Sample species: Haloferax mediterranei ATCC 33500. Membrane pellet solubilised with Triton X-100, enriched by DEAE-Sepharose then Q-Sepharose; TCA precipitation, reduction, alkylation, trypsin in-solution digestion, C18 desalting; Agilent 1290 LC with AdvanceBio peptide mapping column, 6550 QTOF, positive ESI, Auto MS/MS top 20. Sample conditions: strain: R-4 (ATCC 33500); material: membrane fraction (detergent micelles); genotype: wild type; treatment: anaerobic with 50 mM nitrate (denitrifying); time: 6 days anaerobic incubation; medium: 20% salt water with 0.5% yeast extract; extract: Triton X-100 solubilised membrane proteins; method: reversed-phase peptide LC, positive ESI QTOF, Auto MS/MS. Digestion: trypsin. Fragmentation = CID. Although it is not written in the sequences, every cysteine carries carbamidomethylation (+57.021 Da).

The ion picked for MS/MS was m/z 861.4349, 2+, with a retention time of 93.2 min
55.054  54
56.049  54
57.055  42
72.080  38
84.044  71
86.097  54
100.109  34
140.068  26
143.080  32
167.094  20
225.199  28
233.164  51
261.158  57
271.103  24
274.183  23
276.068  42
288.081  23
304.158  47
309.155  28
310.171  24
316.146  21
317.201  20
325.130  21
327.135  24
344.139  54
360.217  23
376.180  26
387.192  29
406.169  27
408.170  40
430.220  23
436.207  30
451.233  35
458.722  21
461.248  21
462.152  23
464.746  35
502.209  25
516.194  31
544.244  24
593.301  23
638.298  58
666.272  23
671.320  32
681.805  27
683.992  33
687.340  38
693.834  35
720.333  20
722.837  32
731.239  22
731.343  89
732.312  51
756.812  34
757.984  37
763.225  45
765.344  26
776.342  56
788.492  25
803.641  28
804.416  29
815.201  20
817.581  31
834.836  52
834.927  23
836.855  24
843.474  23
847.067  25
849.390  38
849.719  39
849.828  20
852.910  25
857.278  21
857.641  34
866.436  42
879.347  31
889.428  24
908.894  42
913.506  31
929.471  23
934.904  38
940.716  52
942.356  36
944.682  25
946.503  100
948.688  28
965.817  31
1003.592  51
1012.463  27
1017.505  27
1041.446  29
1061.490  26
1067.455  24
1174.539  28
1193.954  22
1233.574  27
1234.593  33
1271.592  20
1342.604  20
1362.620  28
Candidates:
* FLVEDGDPLVDAFER - probable, 90%
Mods: none; Chemical formula: C78H116N18O26; Precursor mass error: +14.2 ppm; Protein's organism: Haloferax mediterranei; Residues whose order the peaks leave open: F1-L2, D5-D7, P8-A12, E14-R15
Assigned peaks:
y2	304.158
y3	451.233
y8	946.503
y11	1233.574
y12	1362.620
y12(2+)	681.805
y13(2+)	731.343
b2	261.158
b7	776.342
b12	1271.592
y8-17	929.471
y8-18(2+)	464.746
y13-17(2+)	722.837
a2	233.164
prec-17(2+)	852.910
internal-DGD	288.081
imm(V)	72.080
imm(E-18)	84.044
imm(L/I)	86.097